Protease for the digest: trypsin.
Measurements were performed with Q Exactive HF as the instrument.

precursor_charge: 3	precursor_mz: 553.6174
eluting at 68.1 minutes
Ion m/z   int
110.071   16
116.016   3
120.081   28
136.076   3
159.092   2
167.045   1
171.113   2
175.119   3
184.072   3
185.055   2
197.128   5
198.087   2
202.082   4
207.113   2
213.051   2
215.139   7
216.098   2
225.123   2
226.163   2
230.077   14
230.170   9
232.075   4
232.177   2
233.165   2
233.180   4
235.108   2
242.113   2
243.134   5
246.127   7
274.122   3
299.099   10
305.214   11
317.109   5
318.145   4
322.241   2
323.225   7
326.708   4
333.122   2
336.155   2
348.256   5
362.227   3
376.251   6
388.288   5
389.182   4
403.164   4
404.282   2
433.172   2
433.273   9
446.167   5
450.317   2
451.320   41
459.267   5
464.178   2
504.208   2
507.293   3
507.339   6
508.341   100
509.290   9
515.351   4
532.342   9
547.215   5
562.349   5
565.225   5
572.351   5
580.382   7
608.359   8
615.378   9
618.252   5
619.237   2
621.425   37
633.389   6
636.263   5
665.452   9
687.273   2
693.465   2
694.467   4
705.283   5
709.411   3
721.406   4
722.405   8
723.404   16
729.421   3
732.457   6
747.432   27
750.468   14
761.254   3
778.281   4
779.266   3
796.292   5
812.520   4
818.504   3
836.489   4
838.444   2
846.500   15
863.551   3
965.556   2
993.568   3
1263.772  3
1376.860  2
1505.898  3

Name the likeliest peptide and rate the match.
NDSFTAC[Carbamidomethyl]IELGK[TMTpro]
Probability correct: 99%

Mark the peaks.
120.081 F immonium, 171.113 LG internal, 202.082 a2, 207.113 SF-CO internal, 213.051 b2-NH3, 215.139 IE-CO internal, 225.123 IE-H2O internal, 226.163 y1 2+, 230.077 b2, 232.075 AC[Carbamidomethyl] internal, 235.108 SF internal, 243.134 IE internal, 246.127 C[Carbamidomethyl]I-CO internal, 274.122 C[Carbamidomethyl]I internal, 299.099 b3-H2O, 305.214 whole tag, 317.109 b3, 318.145 SFT-H2O internal, 333.122 TAC[Carbamidomethyl] internal, 336.155 SFT internal, 403.164 C[Carbamidomethyl]IE internal, 446.167 b4-H2O, 451.320 y1, 464.178 b4, 508.341 y2, 547.215 b5-H2O, 565.225 b5, 618.252 b6-H2O, 619.237 b6-NH3, 621.425 y3, 636.263 b6, 732.457 y4-H2O, 750.468 y4, 778.281 b7-H2O, 779.266 b7-NH3, 796.292 b7, 863.551 y5

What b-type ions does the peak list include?
b2, b3, b4, b5, b6 and b7.

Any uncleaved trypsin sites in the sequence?
There are none.

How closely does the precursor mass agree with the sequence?
With a calculated m/z of 553.6175, the error comes to -0.1 ppm.

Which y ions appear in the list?
y1, y2, y3, y4 and y5.